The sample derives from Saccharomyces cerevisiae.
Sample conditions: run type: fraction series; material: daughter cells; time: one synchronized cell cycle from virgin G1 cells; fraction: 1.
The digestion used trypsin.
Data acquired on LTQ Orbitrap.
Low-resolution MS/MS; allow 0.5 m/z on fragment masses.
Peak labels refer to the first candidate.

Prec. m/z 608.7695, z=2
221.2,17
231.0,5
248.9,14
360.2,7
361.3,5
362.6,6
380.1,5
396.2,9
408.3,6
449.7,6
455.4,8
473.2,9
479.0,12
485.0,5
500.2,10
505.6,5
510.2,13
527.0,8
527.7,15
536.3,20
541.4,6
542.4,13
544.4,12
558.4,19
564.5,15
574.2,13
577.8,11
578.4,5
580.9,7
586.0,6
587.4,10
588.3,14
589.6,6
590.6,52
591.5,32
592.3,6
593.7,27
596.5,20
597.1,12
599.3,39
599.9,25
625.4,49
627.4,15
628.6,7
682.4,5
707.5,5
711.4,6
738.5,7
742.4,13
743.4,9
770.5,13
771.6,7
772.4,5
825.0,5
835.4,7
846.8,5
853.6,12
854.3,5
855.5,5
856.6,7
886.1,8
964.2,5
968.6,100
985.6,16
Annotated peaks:
| m/z | ion |
|---|---|
| 510.2 | y(4) |
| 625.4 | y(5) |
| 738.5 | y(6) |
| 853.6 | y(7) |
| 968.6 | y(8) |
| 485.0 | y(8)(2+) |
| 558.4 | y(9)(2+) |
| 707.5 | b(6) |
| 854.3 | b(7) |
| 985.6 | b(8) |
| 835.4 | y(7)-H2O |
| 574.2 | b(5)-H2O |
| 221.2 | a(2) |
| 599.3 | parent-H2O(2+) |
Assignment: TFDDIDFMGR
Estimated confidence: 99%
Mods: none
Matched intensity: 36%
Bond coverage: 8 of 9
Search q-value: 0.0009
Protein's organism: Saccharomyces cerevisiae
Order not shown by the fragments: G9-R10